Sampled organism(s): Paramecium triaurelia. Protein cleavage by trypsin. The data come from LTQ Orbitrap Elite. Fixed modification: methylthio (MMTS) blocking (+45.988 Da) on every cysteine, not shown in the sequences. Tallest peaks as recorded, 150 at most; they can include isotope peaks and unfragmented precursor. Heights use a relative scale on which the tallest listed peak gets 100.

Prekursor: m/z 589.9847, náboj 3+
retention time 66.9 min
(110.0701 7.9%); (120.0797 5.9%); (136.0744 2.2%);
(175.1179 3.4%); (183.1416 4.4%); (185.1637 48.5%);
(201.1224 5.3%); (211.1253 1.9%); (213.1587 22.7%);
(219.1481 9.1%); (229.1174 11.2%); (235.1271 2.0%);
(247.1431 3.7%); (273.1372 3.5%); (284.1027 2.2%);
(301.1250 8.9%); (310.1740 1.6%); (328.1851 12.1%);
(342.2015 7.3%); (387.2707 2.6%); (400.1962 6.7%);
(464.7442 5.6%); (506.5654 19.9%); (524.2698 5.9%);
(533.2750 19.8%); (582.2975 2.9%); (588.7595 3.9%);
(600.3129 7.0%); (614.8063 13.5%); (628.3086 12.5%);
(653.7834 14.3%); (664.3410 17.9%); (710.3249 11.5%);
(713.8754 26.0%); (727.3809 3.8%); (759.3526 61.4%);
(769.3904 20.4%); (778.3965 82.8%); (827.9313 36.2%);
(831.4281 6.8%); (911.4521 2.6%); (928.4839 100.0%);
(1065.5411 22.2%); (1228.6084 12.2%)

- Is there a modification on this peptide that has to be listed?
  No, none to report.

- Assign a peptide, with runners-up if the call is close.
  * IVEVVYHPSNNELVR (confidence 0.99)

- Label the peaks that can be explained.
  110.07 → imm(H)
136.07 → imm(Y)
175.12 → y1
185.16 → a2
201.12 → VE-CO internal
213.16 → b2
229.12 → VE internal
310.17 → VEV-H2O internal
328.19 → VEV internal
342.20 → b3
387.27 → y3
400.20 → VYH internal
464.74 → y8++
524.27 → y9-H2O++
533.28 → y9++
614.81 → y10++
664.34 → y11++
713.88 → y12++
769.39 → y13-H2O++
778.40 → y13++
827.93 → y14++
831.43 → y7
911.45 → y8-NH3
928.48 → y8
1065.54 → y9
1228.61 → y10

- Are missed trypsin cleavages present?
  Count: 0.

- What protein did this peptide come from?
  40S ribosomal protein S8 (POCTA_138.1.T0040398, A0A8S1SLT2, Paramecium octaurelia), residues 80 to 94; the same sequence is also encoded elsewhere (other genes: 18).

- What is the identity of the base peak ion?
  Identity of m/z 928.4839: y8 - the last 8 residues (PSNNELVR), charge 1+.